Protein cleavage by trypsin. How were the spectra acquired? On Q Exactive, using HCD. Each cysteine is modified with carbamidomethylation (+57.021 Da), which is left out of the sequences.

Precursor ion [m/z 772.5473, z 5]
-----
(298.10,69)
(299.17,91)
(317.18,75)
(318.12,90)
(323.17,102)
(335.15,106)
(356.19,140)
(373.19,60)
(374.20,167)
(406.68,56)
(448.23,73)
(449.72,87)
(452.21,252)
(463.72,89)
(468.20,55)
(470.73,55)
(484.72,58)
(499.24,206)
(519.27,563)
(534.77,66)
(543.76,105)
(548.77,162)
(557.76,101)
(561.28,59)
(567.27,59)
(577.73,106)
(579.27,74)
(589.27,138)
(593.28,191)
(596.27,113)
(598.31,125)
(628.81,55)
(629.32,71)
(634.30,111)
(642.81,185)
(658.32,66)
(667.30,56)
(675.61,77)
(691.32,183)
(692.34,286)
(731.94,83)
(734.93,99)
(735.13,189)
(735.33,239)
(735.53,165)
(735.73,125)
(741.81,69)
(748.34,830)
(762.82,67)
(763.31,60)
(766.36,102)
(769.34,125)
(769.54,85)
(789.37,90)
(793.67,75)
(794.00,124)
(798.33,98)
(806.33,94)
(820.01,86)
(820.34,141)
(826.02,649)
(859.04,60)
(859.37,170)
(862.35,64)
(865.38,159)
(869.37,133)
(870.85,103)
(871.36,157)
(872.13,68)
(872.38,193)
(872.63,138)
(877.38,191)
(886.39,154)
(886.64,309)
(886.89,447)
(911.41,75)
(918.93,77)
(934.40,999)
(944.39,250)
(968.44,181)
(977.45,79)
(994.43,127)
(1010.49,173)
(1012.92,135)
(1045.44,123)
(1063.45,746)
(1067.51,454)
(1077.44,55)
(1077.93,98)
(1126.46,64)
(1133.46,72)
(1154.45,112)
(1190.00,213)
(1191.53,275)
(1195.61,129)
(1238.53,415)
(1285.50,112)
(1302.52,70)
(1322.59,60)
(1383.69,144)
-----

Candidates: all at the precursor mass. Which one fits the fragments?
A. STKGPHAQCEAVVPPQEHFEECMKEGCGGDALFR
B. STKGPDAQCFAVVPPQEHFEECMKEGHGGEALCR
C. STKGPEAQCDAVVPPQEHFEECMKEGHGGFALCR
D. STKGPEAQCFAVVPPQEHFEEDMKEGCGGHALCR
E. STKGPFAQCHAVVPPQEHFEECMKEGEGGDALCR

E (STKGPFAQCHAVVPPQEHFEECMKEGEGGDALCR). Matching b and y ions: 3 for A, 6 for B, 7 for C, 8 for D and 31 for E.

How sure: 99%
Peaks accounted for: 298.10 int(CH); 299.17 b(3)-H2O; 317.18 b(3); 318.12 y(2)-NH3; 323.17 int(PPQ); 335.15 y(2); 356.19 b(4)-H2O; 373.19 int(GPFA); 374.20 b(4); 448.23 y(3); 452.21 int(PPQE); 468.20 int(CHAV); 519.27 y(4); 557.76 b(10) 2+; 589.27 int(PPQEH); 593.28 b(11) 2+; 596.27 y(11) 2+; 634.30 y(5); 642.81 b(12) 2+; 675.61 y(17) 3+; 691.32 y(6); 692.34 b(13) 2+; 734.93 y(32) 5+; 735.13 y(32) 5+ iso1; 735.33 y(32) 5+ iso2; 735.53 y(32) 5+ iso3; 741.81 y(13) 2+; 748.34 y(7); 793.67 y(20) 3+; 794.00 y(20) 3+ iso1; 806.33 y(14) 2+; 826.02 y(21) 3+; 859.04 y(22) 3+; 859.37 y(8)-H2O; 870.85 y(15) 2+; 871.36 y(15) 2+ iso1; 877.38 y(8); 934.40 y(9); 944.39 y(16) 2+; 977.45 b(9); 1012.92 y(17) 2+; 1045.44 y(10)-H2O; 1063.45 y(10); 1077.44 y(18) 2+; 1190.00 y(20) 2+; 1238.53 y(21) 2+; 1322.59 y(12); 1383.69 b(13)